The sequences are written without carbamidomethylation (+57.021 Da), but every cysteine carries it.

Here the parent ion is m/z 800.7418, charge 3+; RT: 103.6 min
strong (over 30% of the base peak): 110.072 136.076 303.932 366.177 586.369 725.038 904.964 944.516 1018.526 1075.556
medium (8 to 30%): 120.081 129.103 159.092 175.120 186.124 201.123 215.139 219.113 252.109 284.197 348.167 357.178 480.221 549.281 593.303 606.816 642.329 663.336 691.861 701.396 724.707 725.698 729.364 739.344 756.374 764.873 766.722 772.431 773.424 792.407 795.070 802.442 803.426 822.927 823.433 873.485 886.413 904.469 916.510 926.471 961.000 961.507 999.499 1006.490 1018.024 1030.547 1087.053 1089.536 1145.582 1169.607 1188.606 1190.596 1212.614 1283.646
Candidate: DIHNIYGLYVHMATADGLIQR
Confidence: almost certain, 99%
Could also be: none in contention
PTMs: none | Formula: C107H166N30O31S | Calculated monoisotopic mass: 2399.2056 Da | From protein: Neutral alpha-glucosidase AB (Ganab, Q8BHN3) | Protein positions: 570-590 | Taxon: Mus musculus | Observed mass: 2399.204 Da | Order not fixed by the main ion series: D1-I2, G7-L8, G17-Q20
Fragment annotation:
175.12  y1
586.37  y5
701.40  y6
772.43  y7
873.49  y8
944.52  y9
1075.56  y10
1212.61  y11
606.82  y11^2
822.93  y15^2
904.47  y16^2
961.00  y17^2
1018.02  y18^2
724.71  y19^3
366.18  b3
480.22  b4
593.30  b5
756.37  b6
926.47  b8
1089.54  b9
1188.61  b10
663.34  b11^2
729.36  y13-NH3^2
348.17  b3-H2O
739.34  b6-NH3
201.12  a2
795.07  prec-NH3^3
252.11  int. HN
284.20  int. GLI
357.18  int. ADGL
110.07  H immonium
136.08  Y immonium
725.04  y19^3 isotope
823.43  y15^2 isotope
904.96  y16^2 isotope
961.51  y17^2 isotope
1018.53  y18^2 isotope

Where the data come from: The sample analysed here came from Mus musculus. Conditions of this sample: genotype: wild type; health: healthy. Enzyme used for proteolysis: trypsin. Mass spectrometer: Q Exactive HF-X. Fragmentation method: HCD.